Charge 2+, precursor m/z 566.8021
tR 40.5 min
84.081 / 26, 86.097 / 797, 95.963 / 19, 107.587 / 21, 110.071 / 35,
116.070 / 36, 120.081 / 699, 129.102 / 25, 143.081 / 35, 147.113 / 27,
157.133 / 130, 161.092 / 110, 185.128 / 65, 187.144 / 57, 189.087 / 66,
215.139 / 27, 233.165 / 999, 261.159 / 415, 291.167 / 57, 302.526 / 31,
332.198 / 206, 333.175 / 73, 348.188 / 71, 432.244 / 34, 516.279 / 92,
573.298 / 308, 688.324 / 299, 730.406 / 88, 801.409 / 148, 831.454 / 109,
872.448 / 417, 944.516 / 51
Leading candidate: FIAIDGPAGSGK (confidence 0.99)
Monoisotopic mass: 1131.5924 Da | Backbone bonds with an ion: 8 of 11 | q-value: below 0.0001 | Observed mass: 1131.590 Da
Fragment matches:
147.113,y1
291.167,y3
348.188,y4
516.279,y6
573.298,y7
688.324,y8
801.409,y9
872.448,y10
261.159,b2
332.198,b3
129.102,y1-H2O
233.165,a2
157.133,internal IA-CO
185.128,internal IA
84.081,imm(K-NH3)
86.097,imm(L/I)
120.081,imm(F)

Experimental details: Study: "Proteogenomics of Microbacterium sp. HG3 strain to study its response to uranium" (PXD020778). The sample comes from Microbacterium sp. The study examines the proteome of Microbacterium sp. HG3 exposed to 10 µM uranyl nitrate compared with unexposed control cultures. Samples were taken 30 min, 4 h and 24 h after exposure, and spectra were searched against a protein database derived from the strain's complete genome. Cleavage enzyme: trypsin. Spectra from Q Exactive HF.